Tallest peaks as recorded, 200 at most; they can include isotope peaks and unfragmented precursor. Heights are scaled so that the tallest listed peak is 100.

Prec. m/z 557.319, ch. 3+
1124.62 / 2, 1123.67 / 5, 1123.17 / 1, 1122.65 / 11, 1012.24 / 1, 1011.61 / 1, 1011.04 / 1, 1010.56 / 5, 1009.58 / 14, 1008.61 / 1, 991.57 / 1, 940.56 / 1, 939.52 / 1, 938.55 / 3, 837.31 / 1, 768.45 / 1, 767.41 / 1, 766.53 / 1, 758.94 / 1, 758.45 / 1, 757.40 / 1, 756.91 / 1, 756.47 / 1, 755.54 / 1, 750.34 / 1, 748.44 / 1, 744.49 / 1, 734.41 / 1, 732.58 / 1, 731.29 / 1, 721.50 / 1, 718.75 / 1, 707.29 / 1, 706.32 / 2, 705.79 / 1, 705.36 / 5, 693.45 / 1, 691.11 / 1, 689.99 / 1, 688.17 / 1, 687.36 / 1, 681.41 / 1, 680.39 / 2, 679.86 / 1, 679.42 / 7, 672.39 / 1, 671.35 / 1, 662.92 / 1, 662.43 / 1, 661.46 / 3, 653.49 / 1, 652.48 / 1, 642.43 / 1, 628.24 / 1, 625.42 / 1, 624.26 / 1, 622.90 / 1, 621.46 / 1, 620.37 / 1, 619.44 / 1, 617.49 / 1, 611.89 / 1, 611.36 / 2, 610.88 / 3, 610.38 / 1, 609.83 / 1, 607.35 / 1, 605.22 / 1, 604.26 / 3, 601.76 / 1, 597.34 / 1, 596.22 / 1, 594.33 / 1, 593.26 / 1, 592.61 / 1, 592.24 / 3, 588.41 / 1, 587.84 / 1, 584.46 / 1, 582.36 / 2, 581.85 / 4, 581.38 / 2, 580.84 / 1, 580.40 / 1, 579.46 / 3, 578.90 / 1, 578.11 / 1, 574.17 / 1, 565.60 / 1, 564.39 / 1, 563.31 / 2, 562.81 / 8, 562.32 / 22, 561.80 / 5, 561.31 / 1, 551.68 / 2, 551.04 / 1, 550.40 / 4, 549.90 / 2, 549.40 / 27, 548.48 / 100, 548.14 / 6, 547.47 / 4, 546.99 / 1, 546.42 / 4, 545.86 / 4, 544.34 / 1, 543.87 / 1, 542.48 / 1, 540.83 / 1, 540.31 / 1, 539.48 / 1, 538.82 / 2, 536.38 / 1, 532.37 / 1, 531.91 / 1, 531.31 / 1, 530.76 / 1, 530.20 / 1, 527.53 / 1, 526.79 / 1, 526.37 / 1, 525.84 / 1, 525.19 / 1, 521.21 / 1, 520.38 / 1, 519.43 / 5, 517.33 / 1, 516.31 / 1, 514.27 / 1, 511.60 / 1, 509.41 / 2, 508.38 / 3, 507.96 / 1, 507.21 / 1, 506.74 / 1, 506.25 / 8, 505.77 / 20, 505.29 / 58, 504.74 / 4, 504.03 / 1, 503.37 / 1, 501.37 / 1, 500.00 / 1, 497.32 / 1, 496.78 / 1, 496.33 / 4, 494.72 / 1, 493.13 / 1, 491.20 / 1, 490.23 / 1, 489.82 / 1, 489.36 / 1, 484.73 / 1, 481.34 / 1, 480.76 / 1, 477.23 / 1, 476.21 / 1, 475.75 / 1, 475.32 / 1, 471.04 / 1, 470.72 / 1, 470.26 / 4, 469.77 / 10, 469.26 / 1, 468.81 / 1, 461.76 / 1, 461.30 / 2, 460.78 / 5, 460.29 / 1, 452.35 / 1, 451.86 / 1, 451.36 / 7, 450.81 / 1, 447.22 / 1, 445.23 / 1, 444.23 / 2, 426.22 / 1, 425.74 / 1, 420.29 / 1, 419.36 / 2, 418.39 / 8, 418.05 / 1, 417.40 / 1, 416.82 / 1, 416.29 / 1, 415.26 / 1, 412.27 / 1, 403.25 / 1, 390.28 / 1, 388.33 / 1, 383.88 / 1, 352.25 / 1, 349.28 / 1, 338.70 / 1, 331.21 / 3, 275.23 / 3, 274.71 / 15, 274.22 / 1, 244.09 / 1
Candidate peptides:
1. [TMTpro]-ITC[Carbamidomethyl]SGDALPK[TMTpro] [99%]
PTMs: a TMTpro tag on the N-terminus, carbamidomethylation on C3 and a TMTpro tag on K10
Chemical formula: C60[13C]14H126N14[15N]4O22S
Monoisotopic mass: 1668.9366 Da
Backbone bonds with an ion: 7 of 9
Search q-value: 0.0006
Residues the ladder does not order: S4-D6
Annotated peaks: y2^2 = 274.71 | b1 = 418.39 | b1 isotope = 419.36 | y1 = 451.36 | b6-18^2 = 460.78 | b6^2 = 469.77 | b7^2 = 505.29 | b2 = 519.43 | b2 isotope = 520.38 | y2 = 548.48 | y2 isotope = 549.40 | b8^2 = 561.80 | b3 = 679.42 | b6 = 938.55 | b6 isotope = 939.52 | b7 = 1009.58 | b7 isotope = 1010.56 | b8 = 1122.65

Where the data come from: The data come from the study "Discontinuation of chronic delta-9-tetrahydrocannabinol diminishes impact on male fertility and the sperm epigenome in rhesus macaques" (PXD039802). organism=Macaca mulatta. Sample details: run type: fraction series; material: seminal fluid; mixed conditions: pre-THC, moderate THC, heavy THC and post-discontinuation samples plus pooled reference. The enzyme used for digestion was trypsin. Measurements were performed with Orbitrap Fusion as the instrument. Fragments were measured at unit resolution, so match them within 0.5 m/z.